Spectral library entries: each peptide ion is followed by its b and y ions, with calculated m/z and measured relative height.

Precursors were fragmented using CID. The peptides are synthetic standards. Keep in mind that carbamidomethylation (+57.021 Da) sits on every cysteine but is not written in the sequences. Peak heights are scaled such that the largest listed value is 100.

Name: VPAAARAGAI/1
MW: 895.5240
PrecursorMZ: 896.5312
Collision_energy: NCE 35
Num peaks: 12
268.1656 5 b3
339.2027 12 b4
410.2398 32 b5
487.2987 12 y5
558.3358 16 y6
566.3409 96 b6
629.3729 17 y7
637.3780 17 b7
694.3995 17 b8
700.4100 39 y8
765.4366 100 b9
797.4628 11 y9

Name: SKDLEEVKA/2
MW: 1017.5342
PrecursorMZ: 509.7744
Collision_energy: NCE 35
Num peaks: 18
216.1343 21 b2
218.1499 16 y2
317.2183 26 y3
331.1612 10 b3
351.6689 1 b6++
401.2031 4 b7++
402.2109 3 y7++
444.2453 19 b4
446.2609 18 y4
465.2505 15 b8++
466.2584 25 y8++
573.2878 14 b5
575.3035 17 y5
688.3876 22 y6
702.3304 33 b6
801.3989 73 b7
803.4146 100 y7
929.4938 2 b8

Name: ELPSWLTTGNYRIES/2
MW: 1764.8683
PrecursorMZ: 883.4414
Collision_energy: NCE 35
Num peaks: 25
348.1765 1 y3
504.2776 6 y4
577.2960 6 y10++
613.2980 2 b5
667.3409 6 y5
670.3357 1 y11++
709.8568 13 b12++
726.3821 7 b6
762.3781 100 y13++
766.3988 5 b13++
781.3839 5 y6
827.4298 4 b7
830.9201 18 b14++
838.4053 14 y7
928.4775 2 b8
939.4531 12 y8
985.4989 1 b9
1040.5007 27 y9
1099.5419 2 b10
1153.5848 14 y10
1262.6052 2 b11
1339.6641 3 y11
1418.7063 4 b12
1523.7489 3 y13
1531.7904 3 b13

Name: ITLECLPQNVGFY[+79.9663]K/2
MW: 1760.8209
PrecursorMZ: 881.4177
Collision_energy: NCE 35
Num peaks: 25
390.1425 6 y2
457.2657 3 b4
516.7311 4 y8++
537.2109 3 y3
594.2324 27 y4
617.2963 7 b5
653.2885 2 y10++
693.3008 6 y5
717.8098 2 y11++
730.3804 19 b6
774.3518 19 y12++
807.3437 8 y6
824.8757 3 y13++
827.4332 3 b7
935.4023 1 y7
955.4918 4 b8
1032.4551 100 y8
1069.5347 4 b9
1145.5391 17 y9
1168.6030 19 b10
1225.6245 2 b11
1305.5697 9 y10
1372.6930 4 b12
1434.6123 3 y11
1615.7227 1 b13

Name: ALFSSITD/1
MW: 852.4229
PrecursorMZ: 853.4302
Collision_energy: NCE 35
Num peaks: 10
332.1969 4 b3
348.1765 5 y3
419.2289 11 b4
435.2086 6 y4
506.2609 18 b5
522.2406 11 y5
619.3450 100 b6
669.3090 23 y6
720.3926 57 b7
782.3931 4 y7

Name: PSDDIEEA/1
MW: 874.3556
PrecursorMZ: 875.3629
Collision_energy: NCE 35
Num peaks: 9
300.1190 11 b3
415.1460 51 b4
461.2242 1 y4
528.2300 47 b5
576.2512 2 y5
657.2726 65 b6
691.2781 3 y6
778.3101 2 y7
786.3152 100 b7